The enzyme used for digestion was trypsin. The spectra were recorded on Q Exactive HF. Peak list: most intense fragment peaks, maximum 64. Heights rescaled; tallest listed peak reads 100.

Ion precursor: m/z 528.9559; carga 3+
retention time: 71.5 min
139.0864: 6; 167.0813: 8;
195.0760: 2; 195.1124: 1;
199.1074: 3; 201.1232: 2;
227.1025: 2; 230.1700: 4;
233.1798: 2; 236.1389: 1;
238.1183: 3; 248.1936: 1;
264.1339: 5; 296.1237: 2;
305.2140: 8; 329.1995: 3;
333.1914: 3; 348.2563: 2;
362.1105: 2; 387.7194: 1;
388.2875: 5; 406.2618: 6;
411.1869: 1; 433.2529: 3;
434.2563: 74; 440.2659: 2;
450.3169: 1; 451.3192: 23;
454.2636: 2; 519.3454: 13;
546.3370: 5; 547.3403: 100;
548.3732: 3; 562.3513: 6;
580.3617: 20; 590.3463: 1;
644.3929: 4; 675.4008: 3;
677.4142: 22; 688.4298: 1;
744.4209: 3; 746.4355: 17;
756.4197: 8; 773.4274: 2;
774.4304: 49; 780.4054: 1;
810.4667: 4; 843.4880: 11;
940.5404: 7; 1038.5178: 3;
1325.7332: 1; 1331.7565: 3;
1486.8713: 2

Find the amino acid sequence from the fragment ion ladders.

Precursor: m/z 528.9559; charge: 3+; neutral mass: 1583.846 Da.

y ions: C-terminus first, starting mass water plus a proton (19.018):
y1 451.3192: +432.3014 = K(+304.21)
y2 580.3617: +129.0425 = E
y3 677.4142: +97.0525 = P
y? 1038.5178: +361.1036 = a gap, not read here
Last y ion to MH+: 546.34 = a gap, perhaps E + L/I, after taking off the terminal +304.21

b ions read from the N-terminal end; the starting point is a proton (1.007):
b1 434.2563: +433.2490 = E with the terminal +304.21
b2 547.3403: +113.0840 = L/I
b3 644.3929: +97.0526 = P

Joining the ladders at b 644.3929 and y 677.4142: 264.05 = a gap, not read here

Sequence with mass gaps: (tmtpro)-ELP(264.05 Da)PEK(tmtpro). Mass does not tell L from I, so L stands for either.

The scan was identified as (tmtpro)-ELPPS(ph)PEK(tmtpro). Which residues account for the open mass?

PS(ph) weighs 264.051, for the gap of 264.05.
Calculated mass 1583.846 Da; observed 1583.846 Da.

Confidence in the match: confident, 99%
Annotated peaks:
547.3403 → b2
434.2563 → b1
451.3192 → y1
677.4142 → y3
580.3617 → y2
746.4355 → y4-H3PO4
519.3454 → a2
843.4880 → y5-H3PO4
305.2140 → whole tag
940.5404 → y6-H3PO4
406.2618 → a1
562.3513 → y2-H2O
810.4667 → b5-H3PO4
644.3929 → b3
199.1074 → PE-CO internal
1038.5178 → y6
362.1105 → PPS(ph) internal
227.1025 → PE internal
195.1124 → PP internal